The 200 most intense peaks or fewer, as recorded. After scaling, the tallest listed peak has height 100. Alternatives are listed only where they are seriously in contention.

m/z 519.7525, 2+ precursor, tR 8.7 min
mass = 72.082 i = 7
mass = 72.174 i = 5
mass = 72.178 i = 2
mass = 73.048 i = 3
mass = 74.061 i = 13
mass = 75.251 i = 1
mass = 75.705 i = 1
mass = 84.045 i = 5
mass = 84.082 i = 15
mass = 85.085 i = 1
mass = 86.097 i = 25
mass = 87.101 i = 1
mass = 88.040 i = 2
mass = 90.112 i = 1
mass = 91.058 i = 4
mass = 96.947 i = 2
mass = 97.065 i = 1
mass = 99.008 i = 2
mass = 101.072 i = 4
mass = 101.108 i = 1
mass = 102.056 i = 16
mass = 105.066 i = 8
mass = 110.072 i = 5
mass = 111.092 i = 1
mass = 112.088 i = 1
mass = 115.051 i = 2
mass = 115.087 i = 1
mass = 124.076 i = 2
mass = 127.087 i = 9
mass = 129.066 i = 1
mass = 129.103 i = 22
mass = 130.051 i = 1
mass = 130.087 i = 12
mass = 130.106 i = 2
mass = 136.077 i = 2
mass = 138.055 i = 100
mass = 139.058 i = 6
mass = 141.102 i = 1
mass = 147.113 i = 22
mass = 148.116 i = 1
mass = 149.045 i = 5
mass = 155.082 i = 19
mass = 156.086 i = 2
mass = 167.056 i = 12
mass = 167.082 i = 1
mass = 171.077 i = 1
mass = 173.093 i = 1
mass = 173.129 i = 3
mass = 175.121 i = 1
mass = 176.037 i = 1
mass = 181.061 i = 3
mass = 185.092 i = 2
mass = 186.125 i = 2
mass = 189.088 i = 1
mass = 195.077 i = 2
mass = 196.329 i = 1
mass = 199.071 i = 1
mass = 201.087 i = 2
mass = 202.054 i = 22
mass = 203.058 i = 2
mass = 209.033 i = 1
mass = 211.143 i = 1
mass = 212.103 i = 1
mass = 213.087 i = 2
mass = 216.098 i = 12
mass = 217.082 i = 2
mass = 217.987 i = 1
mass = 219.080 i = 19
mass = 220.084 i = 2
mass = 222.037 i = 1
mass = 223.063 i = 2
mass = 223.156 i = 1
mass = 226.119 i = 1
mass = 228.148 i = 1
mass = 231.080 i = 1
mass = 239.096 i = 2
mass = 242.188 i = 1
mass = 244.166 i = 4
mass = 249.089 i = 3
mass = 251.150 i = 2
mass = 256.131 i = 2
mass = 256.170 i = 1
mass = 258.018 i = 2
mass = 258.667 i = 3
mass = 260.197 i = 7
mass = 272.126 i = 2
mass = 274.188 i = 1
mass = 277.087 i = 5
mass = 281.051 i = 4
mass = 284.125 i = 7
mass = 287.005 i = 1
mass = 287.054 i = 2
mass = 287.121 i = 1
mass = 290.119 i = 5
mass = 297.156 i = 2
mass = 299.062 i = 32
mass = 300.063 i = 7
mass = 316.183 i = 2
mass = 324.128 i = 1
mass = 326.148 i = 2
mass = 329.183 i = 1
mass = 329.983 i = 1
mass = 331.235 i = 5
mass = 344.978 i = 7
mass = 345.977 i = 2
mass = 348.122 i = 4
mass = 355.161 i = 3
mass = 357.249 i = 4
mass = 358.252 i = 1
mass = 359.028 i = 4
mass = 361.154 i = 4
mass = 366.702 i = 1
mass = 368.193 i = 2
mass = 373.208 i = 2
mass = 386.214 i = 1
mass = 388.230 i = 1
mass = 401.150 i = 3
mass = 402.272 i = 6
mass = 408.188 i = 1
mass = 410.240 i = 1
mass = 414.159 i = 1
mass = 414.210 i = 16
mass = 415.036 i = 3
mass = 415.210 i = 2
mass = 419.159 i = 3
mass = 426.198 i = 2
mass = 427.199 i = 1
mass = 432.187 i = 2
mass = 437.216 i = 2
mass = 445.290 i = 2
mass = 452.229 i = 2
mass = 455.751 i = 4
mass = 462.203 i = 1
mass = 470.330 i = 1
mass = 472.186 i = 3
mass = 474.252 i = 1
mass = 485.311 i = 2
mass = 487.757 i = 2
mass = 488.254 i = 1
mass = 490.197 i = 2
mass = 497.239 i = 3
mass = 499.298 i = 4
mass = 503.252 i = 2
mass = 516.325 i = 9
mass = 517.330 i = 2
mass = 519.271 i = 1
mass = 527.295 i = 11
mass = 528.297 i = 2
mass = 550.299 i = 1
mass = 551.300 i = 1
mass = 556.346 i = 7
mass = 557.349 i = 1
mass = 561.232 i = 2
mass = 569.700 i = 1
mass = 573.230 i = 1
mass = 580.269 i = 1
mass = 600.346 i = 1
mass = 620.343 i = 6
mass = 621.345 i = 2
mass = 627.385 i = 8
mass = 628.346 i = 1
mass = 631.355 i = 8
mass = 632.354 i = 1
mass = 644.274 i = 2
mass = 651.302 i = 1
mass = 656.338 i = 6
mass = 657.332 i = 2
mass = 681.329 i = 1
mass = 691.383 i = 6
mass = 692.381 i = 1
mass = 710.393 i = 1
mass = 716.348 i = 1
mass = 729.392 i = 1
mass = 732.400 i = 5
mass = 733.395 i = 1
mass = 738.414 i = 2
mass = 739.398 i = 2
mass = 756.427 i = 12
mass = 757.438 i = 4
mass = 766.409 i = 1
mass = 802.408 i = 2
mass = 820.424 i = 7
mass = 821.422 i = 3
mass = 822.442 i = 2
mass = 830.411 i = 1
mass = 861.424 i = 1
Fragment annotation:
147.113 → y1
260.197 → y2
331.235 → y3
402.272 → y4
620.343 → y6
691.383 → y7
820.424 → y8
219.080 → b2
348.122 → b3
419.159 → b4
490.197 → b5
129.103 → y1-H2O
130.087 → y1-NH3
242.188 → y2-H2O
485.311 → y5-CH4SO
556.346 → y6-CH4SO
627.385 → y7-CH4SO
756.427 → y8-CH4SO
802.408 → y8-H2O
155.082 → b2-CH4SO
284.125 → b3-CH4SO
355.161 → b4-CH4SO
401.150 → b4-H2O
426.198 → b5-CH4SO
472.186 → b5-H2O
573.230 → b6-CH4SO
644.274 → b7-CH4SO
462.203 → a5
84.045 → immonium E-H2O
84.082 → immonium K-NH3
86.097 → immonium L/I
101.108 → immonium K
102.056 → immonium E
85.085 → immonium K-NH3 13C
87.101 → immonium L/I 13C
130.106 → y1-H2O 13C
148.116 → y1 13C
156.086 → b2-CH4SO 13C
220.084 → b2 13C
427.199 → b5-CH4SO 13C
557.349 → y6-CH4SO 13C
621.345 → y6 13C
692.381 → y7 13C
821.422 → y8 13C
Leading candidate: AM[Oxidation]EAAM[Oxidation]AALK, very high, 99%
Modified residues: oxidation on M2 and oxidation on M6
Elemental formula: C42H75N11O15S2
Precursor mass error: +1.8 ppm
Share of listed intensity explained: 34%
Bond coverage: 8 of 9
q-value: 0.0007
Protein match: Putative Tol-Pal system protein YbgF (Modular protein) (NITMOv2_3694, A0A0K2GGL8)
Position in protein: 156-165
Taxon: Nitrospira moscoviensis
Neutral mass: 1037.490 Da
Order taken from the database: A1-M2

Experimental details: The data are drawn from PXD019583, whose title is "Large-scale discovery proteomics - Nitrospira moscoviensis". The material is from Nitrospira moscoviensis. Conditions of this sample: strain: M-1; genome: NZ_CP011801.1; material: cells; medium: NOB mineral salts medium with nitrite; setting: membrane bioreactor, steady state; extract: membrane protein fraction (DDM solubilised). For digestion, trypsin was used. Tandem mass spectra were obtained on Q Exactive.